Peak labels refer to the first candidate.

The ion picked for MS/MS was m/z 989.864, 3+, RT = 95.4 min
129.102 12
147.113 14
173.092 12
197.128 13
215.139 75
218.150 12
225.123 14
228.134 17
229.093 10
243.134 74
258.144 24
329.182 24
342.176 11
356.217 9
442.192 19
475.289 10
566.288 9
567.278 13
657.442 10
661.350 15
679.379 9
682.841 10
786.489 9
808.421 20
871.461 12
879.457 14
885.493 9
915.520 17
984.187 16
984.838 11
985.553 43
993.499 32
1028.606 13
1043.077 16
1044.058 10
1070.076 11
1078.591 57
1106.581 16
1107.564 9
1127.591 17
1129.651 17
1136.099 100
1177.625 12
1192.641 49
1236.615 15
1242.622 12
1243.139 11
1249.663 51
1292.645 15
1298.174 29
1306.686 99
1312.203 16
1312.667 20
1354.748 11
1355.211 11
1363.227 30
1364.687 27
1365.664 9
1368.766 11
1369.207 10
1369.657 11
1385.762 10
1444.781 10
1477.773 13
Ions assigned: 147.11 y1 +K | 218.15 y2 +A | 657.44 y6 | 786.49 y7 +E | 915.52 y8 +E | 1028.61 y9 +L | 1129.65 y10 +T | 1385.76 y12 +QQ | 885.49 y15++ +REV | 985.55 y17++ +SL | 1043.08 y18++ +D | 1078.59 y19++ +A | 1136.10 y20++ +D | 1192.64 y21++ +L | 1249.66 y22++ +N | 1306.69 y23++ +N | 871.46 y23+++ | 1363.23 y24++ +I | 243.13 b2 +EL | 356.22 b3 +I | 129.10 y1-H2O | 1368.77 y12-NH3 | 1070.08 y19-NH3++ | 1127.59 y20-NH3++ | 1298.17 y23-NH3++ | 225.12 b2-H2O | 566.29 b5-H2O | 567.28 b5-NH3 | 679.38 b6-H2O | 215.14 a2 | 984.19 p-NH3+++ | 228.13 internal IN | 229.09 internal NN | 342.18 internal INN
Likeliest peptide: ELINNLDADSLREVQQTLEELRAVAK
How sure: 99%
Calculated mass: 2966.5673 Da
Bonds covered: 17 of 25
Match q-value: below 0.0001
From protein: S1 RNA-binding domain-containing protein 1 (SRBD1, Q8N5C6)
Observed mass: 2966.570 Da
Order not shown by the fragments: E1-L2, S10-L11, R12-V14, L21-V24

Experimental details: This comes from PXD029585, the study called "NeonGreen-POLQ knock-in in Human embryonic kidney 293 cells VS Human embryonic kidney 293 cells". The sample was prepared from Homo sapiens. Recorded for this sample: strain: HEK-293T; material: nuclear extract; extract: mNeonGreen-Trap immunoprecipitation. Digestion was done with trypsin. The instrument in this experiment was Orbitrap Exploris 480; ions were fragmented by HCD.